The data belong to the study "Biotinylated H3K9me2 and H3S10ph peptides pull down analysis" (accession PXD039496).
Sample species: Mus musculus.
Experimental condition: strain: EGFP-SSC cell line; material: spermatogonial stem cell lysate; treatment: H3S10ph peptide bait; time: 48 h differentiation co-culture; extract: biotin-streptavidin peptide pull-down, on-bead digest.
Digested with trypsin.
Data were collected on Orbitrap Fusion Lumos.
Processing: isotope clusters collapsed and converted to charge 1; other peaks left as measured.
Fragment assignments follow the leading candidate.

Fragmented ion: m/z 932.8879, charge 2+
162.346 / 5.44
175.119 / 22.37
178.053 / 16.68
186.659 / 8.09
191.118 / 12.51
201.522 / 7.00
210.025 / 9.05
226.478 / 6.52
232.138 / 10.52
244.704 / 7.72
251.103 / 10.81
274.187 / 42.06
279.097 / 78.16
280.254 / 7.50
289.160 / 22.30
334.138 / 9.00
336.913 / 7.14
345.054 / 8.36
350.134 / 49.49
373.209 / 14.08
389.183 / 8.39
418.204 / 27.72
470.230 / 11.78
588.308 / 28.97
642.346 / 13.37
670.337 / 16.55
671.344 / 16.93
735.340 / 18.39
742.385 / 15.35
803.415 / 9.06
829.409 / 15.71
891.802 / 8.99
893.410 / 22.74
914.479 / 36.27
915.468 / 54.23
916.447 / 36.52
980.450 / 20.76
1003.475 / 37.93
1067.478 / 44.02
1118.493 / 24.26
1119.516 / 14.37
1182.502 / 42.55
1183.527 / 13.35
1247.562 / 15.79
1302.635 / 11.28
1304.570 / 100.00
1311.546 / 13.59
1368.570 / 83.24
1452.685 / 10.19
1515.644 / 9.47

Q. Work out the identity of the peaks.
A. 175.12 y_1, 289.16 y_2, 418.20 y_3, 588.31 y_5, 735.34 y_6, 893.41 y_8, 980.45 y_9, 1067.48 y_10, 1182.50 y_11, 1311.55 y_12, 1368.57 y_13, 1515.64 y_14, 279.10 b_2, 350.13 b_3, 671.34 y_6-CH4SO, 742.39 y_7-CH4SO, 916.45 y_9-CH4SO, 1003.48 y_10-CH4SO, 1304.57 y_13-CH4SO, 251.10 a_2, 334.14 internal-DAF, 389.18 internal-AM[Oxidation]GI

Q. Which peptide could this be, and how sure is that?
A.
* YDAFGEDSSSAM[Oxidation]GIENR, probability 0.99